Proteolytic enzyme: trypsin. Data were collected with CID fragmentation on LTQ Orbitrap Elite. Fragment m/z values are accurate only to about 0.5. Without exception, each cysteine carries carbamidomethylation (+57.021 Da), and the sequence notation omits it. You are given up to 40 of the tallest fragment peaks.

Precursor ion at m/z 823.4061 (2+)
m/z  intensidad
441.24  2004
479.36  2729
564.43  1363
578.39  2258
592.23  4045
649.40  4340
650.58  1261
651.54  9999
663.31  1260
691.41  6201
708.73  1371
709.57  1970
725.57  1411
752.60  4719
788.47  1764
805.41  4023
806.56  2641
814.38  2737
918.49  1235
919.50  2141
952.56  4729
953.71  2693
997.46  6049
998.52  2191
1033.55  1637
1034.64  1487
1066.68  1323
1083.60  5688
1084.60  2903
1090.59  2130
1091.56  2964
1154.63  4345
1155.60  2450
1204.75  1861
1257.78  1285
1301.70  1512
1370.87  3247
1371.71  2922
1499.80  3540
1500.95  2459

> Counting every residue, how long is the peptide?
Peptide length = 14 residues.

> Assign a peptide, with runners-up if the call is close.
AASDFAMFRPYLEK
Probability correct: 99%
Other possibilities: none

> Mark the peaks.
y5+: 649.40
y6+ +R: 805.41
y7+ +F: 952.56
y8+ +M: 1083.60
y9+ +A: 1154.63
y10+ +F: 1301.70
y10++: 651.54
y12++ +SD: 752.60
b9+: 997.46
b12+ +PYL: 1370.87
b13+ +E: 1499.80
y6-NH3+: 788.47
p-H2O++: 814.38
y5+ isotope: 650.58
y6+ isotope: 806.56
y7+ isotope: 953.71
b9+ isotope: 998.52
y8+ isotope: 1084.60
y9+ isotope: 1155.60
b12+ isotope: 1371.71
b13+ isotope: 1500.95